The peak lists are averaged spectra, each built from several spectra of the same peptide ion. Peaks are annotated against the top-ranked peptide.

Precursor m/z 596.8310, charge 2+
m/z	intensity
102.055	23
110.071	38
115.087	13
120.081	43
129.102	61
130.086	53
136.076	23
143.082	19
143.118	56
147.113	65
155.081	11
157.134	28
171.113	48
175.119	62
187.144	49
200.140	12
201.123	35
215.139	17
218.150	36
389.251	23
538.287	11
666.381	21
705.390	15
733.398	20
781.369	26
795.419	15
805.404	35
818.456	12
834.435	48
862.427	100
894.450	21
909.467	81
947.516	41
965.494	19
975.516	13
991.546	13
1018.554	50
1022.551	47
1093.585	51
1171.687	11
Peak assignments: 147.11 is y1 +K | 218.15 is y2 +A | 666.38 is y6 | 795.42 is y7 +E | 909.47 is y8 +N | 1022.55 is y9 +I | 1093.59 is y10 +A | 171.11 is b2 +VA | 862.43 is b8 | 975.52 is b9 +L | 129.10 is y1-H2O | 130.09 is y1-NH3 | 200.14 is y2-H2O | 201.12 is y2-NH3 | 538.29 is y10-H2O++ | 143.12 is a2 | 834.44 is a8 | 947.52 is a9 | 102.06 is Imm-E
Potential peptides:
#1 VAINEAIELAK with a sodium ion in place of a proton (+21.982 Da); the site is not settled (prob. 99%)
Species: Escherichia coli

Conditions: The sample was taken from Escherichia coli. These are HCD spectra.